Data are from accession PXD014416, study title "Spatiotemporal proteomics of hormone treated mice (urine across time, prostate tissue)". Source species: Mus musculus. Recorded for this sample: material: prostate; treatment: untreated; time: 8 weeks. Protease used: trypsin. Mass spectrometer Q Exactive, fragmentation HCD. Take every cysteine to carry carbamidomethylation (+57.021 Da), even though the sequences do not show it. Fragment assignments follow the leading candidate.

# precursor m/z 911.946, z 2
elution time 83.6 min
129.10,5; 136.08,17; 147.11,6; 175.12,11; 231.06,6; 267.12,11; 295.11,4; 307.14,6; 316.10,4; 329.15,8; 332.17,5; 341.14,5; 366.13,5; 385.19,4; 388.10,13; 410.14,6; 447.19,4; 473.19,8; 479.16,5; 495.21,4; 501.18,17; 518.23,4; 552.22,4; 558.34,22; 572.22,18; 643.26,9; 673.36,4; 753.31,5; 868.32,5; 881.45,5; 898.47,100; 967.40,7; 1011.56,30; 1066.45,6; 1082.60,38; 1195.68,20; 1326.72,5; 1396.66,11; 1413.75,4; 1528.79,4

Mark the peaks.
mz,ion
136.08,immonium Y
175.12,y(1)
267.12,a(2)
295.11,b(2)
332.17,internal-SML
341.14,internal-PQD
366.13,internal-YDS
410.14,b(3)
447.19,internal-DSML
479.16,b(4)-H2O
558.34,y(5)
673.36,y(6)
881.45,y(8)-NH3
898.47,y(8)
1011.56,y(9)
1082.60,y(10)
1195.68,y(11)
1326.72,y(12)
1413.75,y(13)
1528.79,y(14)

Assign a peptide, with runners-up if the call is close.
MYDSMLALPQDLQAAR [99%]

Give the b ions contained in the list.
b2 and b3.

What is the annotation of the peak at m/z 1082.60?
m/z 1082.60 is identified as y(10), representing the last 10 residues (ALPQDLQAAR), charge 1+.